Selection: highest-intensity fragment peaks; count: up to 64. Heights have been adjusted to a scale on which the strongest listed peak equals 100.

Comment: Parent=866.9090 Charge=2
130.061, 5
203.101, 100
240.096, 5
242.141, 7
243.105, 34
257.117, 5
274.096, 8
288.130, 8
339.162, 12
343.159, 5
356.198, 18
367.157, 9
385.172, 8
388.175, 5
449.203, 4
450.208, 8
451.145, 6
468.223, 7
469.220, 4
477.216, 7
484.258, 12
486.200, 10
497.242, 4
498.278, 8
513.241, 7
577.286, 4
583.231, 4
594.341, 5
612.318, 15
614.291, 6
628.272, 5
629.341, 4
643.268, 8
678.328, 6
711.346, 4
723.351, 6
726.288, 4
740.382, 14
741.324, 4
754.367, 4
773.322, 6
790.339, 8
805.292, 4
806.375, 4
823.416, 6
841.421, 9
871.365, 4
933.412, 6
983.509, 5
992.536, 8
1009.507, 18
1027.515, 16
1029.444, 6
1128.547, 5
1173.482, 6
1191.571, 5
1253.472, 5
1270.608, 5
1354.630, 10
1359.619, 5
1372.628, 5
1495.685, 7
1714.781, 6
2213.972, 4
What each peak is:
y2 203.101
b2 243.105
b3-NH3 339.162
y4-H2O 343.159
b3 356.198
int EGTP 385.172
b4 484.258
int QIQQ 498.278
b5 612.318
b6-NH3 723.351
b6 740.382
b7-H2O 823.416
b7 841.421
b8-H2O 1009.507
b8 1027.515
b9 1128.547
b11-H2O 1354.630
y12-H2O 1359.619
b11 1372.628
Candidates, best first:
* NQIQQQTWTDEGTPS: 99%
Modifications: none | Theoretical neutral mass: 1731.7700 Da | Error: +19.3 ppm | Bonds covered: 10 of 14 | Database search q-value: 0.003 | Protein match: Leucyl-cystinyl aminopeptidase (LNPEP, Q9UIQ6) | Taxon: Homo sapiens | Residues whose order the peaks leave open: N1-Q2, D10-E11, G12-T13, P14-S15

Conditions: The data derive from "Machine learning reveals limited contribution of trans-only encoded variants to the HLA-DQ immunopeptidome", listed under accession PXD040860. This sample is of Homo sapiens origin. HLA-DQ affinity purification with SPVL3 antibody from cell pellets, acid elution, offline C18 RP-HPLC fractionation at pH 2 (2-min fractions), with iRT peptides added; nanoLC C18 gradient, TripleTOF 5600, positive mode IDA with CID. Sample details: run type: fraction series; strain: IHW09061; material: HLA-homozygous B lymphoblastoid cells; medium: RPMI with 15% fetal bovine serum and sodium pyruvate; extract: HLA-DQ-bound peptides (SPVL3 antibody affinity eluate); fraction: RP-HPLC fraction 18. Digestion: none; peptides measured without protease treatment. The instrument was TripleTOF 5600.